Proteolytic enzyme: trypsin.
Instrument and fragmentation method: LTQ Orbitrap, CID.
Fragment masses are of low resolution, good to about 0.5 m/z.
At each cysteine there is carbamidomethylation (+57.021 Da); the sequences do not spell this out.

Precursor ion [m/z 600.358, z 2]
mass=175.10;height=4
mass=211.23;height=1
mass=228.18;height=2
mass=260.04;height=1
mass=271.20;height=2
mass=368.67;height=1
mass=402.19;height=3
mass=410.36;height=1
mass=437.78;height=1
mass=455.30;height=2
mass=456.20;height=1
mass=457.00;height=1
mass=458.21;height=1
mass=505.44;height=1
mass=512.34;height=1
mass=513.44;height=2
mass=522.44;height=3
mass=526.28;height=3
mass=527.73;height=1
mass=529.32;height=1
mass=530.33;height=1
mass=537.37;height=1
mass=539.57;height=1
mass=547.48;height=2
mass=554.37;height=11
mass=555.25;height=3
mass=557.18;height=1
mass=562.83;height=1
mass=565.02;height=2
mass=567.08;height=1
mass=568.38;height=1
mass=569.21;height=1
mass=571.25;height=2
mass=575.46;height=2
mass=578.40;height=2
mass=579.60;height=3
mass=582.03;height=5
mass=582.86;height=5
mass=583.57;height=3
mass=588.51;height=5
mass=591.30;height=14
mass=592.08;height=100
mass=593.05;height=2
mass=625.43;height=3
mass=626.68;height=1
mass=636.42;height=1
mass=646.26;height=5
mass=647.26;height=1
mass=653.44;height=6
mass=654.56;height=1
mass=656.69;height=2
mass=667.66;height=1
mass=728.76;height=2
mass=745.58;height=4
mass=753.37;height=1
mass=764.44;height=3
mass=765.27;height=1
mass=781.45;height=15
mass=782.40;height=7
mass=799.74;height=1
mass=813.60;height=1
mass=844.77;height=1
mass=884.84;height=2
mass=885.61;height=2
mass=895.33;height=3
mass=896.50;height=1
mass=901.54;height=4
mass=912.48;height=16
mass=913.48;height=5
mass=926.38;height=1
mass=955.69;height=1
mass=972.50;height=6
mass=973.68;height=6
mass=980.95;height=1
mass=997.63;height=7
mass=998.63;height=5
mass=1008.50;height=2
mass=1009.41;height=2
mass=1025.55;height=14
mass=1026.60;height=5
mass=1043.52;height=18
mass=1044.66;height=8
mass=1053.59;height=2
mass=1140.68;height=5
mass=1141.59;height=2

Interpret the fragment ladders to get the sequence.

A neutral mass of 1198.701 Da follows from the precursor at m/z 600.358 with charge 2+.

y ladder, read from the C-terminal end, beginning with water plus a proton (19.018):
y1 175.10: +156.08 = R
y? 646.26: +471.16 = an open gap
y? 901.54: +255.28 = possibly R + V
y? 972.50: +70.96 = A
y? 1043.52: +71.02 = A
Spacing between the final y ion and MH+: 156.19 = R

b fragments, read from the N-terminus, starting with one proton (1.007):
b? 455.30: +454.29 = an open gap
b? 554.37: +99.07 = V
b? 653.44: +99.07 = V
b? 781.45: +128.01 = K/Q
b? 912.48: +131.03 = M
b? 1025.55: +113.07 = L/I
The last b ion falls 156.15 short of MH+ minus water, which corresponds to R

From b 455.30, y 901.54 and the neutral mass: 156.12 = possibly R, or G + V

Together the steps give RAA[156.12]VV(K/Q)MLR, with each open stretch written as its mass. L stands for leucine or isoleucine, which have the same mass.

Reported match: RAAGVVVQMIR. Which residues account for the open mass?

Gap 156.12 -> GV (156.090)
Its calculated mass is 1198.697 Da, and the precursor gives 1198.701.

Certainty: 99%
Peak labels: 1043.52 (y10) | 912.48 (b9) | 781.45 (b8) | 1025.55 (b10) | 591.30 (parent-18^2) | 554.37 (b6) | 1044.66 (y10 iso1) | 782.40 (b8 iso1) | 997.63 (a10) | 972.50 (y9) | 653.44 (b7) | 913.48 (b9 iso1) | 646.26 (y5) | 175.10 (y1) | 901.54 (y8) | 555.25 (b6 iso1) | 526.28 (a6) | 522.44 (y10^2) | 764.44 (b8-17) | 402.19 (y3-17) | 625.43 (a7) | 1008.50 (b10-17) | 455.30 (b5) | 1009.41 (b10-17 iso1) | 765.27 (b8-17 iso1) | 654.56 (b7 iso1) | 647.26 (y5 iso1)